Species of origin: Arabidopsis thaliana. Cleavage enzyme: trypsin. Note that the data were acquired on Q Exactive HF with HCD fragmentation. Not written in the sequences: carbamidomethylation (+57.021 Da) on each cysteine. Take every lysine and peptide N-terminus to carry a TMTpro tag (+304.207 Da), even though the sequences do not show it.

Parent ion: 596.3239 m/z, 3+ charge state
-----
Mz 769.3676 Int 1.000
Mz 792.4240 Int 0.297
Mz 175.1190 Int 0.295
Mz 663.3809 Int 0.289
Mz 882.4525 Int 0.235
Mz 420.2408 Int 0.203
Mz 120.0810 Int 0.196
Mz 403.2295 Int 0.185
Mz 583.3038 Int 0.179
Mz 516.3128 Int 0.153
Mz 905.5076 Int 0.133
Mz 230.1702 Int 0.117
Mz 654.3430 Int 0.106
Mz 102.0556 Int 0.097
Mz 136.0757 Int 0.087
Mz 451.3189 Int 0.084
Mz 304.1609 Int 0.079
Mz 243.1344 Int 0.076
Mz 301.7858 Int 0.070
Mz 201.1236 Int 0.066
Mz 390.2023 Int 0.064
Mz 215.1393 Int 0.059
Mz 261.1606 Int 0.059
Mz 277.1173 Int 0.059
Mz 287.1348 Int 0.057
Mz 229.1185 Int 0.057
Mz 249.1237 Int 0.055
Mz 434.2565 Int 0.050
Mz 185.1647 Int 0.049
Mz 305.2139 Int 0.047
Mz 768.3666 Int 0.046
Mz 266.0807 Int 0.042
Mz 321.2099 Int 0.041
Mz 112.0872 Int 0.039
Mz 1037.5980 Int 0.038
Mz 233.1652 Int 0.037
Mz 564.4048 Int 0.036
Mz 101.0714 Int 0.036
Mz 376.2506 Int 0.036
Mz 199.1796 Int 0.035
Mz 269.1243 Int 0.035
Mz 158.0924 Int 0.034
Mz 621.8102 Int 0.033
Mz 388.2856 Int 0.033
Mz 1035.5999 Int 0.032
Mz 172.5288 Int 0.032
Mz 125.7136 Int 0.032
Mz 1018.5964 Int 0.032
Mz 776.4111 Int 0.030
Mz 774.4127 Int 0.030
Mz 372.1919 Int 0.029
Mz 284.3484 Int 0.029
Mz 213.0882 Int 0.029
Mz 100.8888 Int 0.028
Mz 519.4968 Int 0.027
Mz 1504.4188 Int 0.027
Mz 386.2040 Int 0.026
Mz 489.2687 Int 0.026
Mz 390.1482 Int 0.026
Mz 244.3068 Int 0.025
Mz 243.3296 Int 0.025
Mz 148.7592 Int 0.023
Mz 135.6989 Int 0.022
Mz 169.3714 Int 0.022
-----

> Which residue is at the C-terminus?
The residue is arginine (R).

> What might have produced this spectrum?
DYADILEFLVER
How sure: confident, 99%
Alternative assignments: none

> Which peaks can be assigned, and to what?
mz,ion
175.12,y_1 +R
304.16,y_2 +E
403.23,y_3 +V
516.31,y_4 +L
663.38,y_5 +F
792.42,y_6 +E
905.51,y_7 +L
1018.60,y_8 +I
420.24,b_1 +D
583.30,b_2 +Y
654.34,b_3 +A
769.37,b_4 +D
882.45,b_5 +I
158.09,y_1-NH3
287.13,y_2-NH3
386.20,y_3-NH3
774.41,y_6-H2O
201.12,internal DI-CO
215.14,internal LE-CO
229.12,internal DI
233.17,internal FL-CO
243.13,internal LE
249.12,internal EF-CO
261.16,internal FL
277.12,internal EF
372.19,internal LEF-H2O
390.20,internal LEF
489.27,internal EFLV
102.06,imm(E)
112.09,imm(R-NH3)
120.08,imm(F)
136.08,imm(Y)
305.21,tag ion

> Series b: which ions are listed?
b1, b2, b3, b4 and b5.

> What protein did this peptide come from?
Stearoyl-[acyl-carrier-protein] 9-desaturase 5, chloroplastic (S-ACP-DES5, Q9M879), residues 328 to 339; it is shared, with other genes numbering 2.